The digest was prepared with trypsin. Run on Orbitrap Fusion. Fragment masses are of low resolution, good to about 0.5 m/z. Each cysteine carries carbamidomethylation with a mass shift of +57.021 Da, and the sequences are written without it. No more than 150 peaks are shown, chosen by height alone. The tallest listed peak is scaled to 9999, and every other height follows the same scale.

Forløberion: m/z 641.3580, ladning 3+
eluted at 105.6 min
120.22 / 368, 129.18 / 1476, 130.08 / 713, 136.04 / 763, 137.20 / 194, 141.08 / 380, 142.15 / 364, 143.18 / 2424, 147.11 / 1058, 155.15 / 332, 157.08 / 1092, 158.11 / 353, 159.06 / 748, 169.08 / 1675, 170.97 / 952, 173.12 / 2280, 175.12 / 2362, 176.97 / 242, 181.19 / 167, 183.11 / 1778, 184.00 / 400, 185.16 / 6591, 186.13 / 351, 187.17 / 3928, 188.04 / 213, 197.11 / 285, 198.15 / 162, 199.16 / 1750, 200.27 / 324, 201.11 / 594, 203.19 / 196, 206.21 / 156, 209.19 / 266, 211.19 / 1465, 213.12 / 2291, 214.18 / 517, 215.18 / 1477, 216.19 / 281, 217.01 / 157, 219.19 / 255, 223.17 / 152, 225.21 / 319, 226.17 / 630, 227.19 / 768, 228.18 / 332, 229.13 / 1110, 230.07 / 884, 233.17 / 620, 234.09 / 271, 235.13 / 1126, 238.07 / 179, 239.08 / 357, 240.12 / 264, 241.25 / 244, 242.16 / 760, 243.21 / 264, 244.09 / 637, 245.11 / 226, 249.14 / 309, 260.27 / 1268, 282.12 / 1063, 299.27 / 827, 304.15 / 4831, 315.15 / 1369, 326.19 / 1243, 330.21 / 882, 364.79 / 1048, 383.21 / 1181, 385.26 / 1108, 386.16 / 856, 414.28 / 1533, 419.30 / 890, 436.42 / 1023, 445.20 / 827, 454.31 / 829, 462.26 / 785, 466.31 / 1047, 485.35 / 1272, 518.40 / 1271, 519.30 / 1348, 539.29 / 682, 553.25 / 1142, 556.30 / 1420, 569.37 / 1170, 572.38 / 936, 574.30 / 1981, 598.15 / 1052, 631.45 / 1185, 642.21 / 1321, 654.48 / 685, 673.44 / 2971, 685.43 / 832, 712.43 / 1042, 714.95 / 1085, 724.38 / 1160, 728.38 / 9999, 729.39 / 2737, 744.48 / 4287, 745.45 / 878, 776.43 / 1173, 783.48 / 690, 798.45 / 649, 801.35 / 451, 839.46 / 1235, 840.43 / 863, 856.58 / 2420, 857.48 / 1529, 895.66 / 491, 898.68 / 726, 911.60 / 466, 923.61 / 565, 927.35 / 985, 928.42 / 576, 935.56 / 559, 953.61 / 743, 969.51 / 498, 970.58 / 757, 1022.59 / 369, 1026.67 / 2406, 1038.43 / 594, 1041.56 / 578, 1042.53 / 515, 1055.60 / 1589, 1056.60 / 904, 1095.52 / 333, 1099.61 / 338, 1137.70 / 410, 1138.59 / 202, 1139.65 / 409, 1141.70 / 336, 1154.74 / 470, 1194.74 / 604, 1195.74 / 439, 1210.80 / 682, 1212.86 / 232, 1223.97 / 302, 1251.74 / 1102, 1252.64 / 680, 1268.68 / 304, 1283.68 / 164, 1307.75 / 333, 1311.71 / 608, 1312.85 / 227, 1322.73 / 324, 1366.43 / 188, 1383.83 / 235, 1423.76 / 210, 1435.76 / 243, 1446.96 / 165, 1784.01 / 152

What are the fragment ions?
175.12 = y1 +R, 304.15 = y2 +E, 419.30 = y3 +D, 518.40 = y4 +V, 631.45 = y5 +I, 728.38 = y6 +P, 364.79 = y6++, 856.58 = y7 +Q, 969.51 = y8 +L, 485.35 = y8++, 1026.67 = y9 +G, 1139.65 = y10 +L, 1210.80 = y11 +A, 1311.71 = y12 +T, 215.18 = b2 +TI, 330.21 = b3 +D, 712.43 = b7, 783.48 = b8 +A, 953.61 = b10 +LG, 1194.74 = b12 +LQ, 598.15 = b12++, 157.08 = y1-H2O, 839.46 = y7-NH3, 197.11 = b2-H2O, 935.56 = b10-H2O, 187.17 = a2, 729.39 = y6 13C, 840.43 = y7-NH3 13C, 857.48 = y7 13C, 1195.74 = b12 13C, 1312.85 = y12 13C

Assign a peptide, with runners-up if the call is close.
TIDPLATALGLQPIVDER
Estimated probability: 99%

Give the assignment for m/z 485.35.
You are looking at y8++ at m/z 485.35, which corresponds to the last 8 residues (LQPIVDER), charge 2+.

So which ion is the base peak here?
Ion: y6. m/z: 728.38. Corresponds to the last 6 residues (PIVDER), charge 1+.

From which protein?
Phosphoglycerate mutase family protein (MSMEG_4193, A0QZY4), residues 62 to 79.